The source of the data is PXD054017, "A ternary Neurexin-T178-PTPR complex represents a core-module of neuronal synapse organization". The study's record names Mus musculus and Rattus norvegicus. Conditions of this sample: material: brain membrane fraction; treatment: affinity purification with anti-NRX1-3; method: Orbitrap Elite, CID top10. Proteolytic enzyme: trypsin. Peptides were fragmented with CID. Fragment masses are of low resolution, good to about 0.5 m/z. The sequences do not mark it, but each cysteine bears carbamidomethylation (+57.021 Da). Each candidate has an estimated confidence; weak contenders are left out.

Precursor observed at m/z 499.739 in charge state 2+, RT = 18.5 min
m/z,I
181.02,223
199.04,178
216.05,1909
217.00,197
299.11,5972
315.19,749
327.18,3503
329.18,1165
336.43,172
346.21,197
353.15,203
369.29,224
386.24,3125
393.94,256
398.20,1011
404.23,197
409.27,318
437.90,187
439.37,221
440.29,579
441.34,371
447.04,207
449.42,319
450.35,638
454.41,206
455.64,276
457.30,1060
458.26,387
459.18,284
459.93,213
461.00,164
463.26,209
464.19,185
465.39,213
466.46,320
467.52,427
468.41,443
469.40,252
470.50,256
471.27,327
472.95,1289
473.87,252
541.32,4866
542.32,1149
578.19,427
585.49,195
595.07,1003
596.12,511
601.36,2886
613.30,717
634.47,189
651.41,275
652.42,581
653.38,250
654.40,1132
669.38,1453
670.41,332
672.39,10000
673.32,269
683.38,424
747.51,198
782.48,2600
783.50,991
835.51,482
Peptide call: YYATNPNR
Conf.: highly likely
Calculated monoisotopic mass: 997.4617 Da
Bonds covered: 4 of 7
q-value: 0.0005
Neutral mass: 997.463 Da
Order not fixed by the main ion series: T4-N5, P6-R8
Assigned peaks: 299.11 is a(2); 327.18 is b(2); 369.29 is y(3)-NH3; 386.24 is y(3); 398.20 is b(3); 471.27 is a(4); 601.36 is y(5); 613.30 is b(5); 654.40 is y(6)-H2O; 672.39 is y(6); 673.32 is y(6) isotope; 835.51 is y(7)